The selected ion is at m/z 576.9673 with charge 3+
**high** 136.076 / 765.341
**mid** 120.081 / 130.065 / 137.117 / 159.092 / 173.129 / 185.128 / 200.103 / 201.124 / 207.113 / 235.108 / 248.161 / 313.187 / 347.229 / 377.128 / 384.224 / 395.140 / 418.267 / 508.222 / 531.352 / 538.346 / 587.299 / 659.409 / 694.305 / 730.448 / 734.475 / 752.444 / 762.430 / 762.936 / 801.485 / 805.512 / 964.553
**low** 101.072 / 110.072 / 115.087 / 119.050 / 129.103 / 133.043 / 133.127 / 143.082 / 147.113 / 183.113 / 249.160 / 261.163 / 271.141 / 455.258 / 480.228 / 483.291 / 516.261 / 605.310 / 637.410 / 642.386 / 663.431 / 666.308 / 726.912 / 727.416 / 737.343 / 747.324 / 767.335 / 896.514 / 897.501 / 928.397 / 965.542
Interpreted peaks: 147.113 [y_1] | 248.161 [y_2] | 347.229 [y_3] | 418.267 [y_4] | 531.352 [y_5] | 659.409 [y_6] | 730.448 [y_7] | 801.485 [y_8] | 964.553 [y_9] | 395.140 [b_3] | 508.222 [b_4] | 694.305 [b_5] | 765.341 [b_6] | 928.397 [b_7] | 129.103 [y_1-H2O] | 201.124 [y_4-NH3²⁺] | 642.386 [y_6-NH3] | 377.128 [b_3-H2O] | 747.324 [b_6-H2O] | 133.043 [a_1] | 480.228 [a_4] | 666.308 [a_5] | 737.343 [a_6] | 115.087 [int. AA-CO] | 143.082 [int. AA] | 185.128 [int. LA] | 200.103 [int. AQ] | 207.113 [int. SF-CO] | 235.108 [int. SF] | 261.163 [int. FL] | 271.141 [int. AAQ] | 313.187 [int. AQL] | 384.224 [int. AAQL] | 101.072 [Q immonium] | 120.081 [F immonium] | 136.076 [Y immonium] | 159.092 [W immonium]
Best candidate: C[Carbamidomethyl]SFLWAYAAQLAVTK
Chance of being right: 99%
PTMs: carbamidomethylation on C1 | Monoisotopic mass: 1727.8705 Da | Precursor error: +5.5 ppm | Intensity explained: 72% | Backbone bonds with an ion: 12 of 14 | Protein: Putative E3 ubiquitin-protein ligase UBR7 (UBR7, Q8N806) | Position in protein: 189-203 | Taxon: Homo sapiens

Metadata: The analysed material came from Homo sapiens. Experimental condition: extract: whole proteome; method: triplex SILAC (light/medium/heavy), basic reversed-phase fractionation, Q Exactive; silac mix: light DMSO, medium lenalidomide 1 uM, heavy lenalidomide 10 uM; fraction: 11. Cleaved with trypsin. Fragmentation by HCD.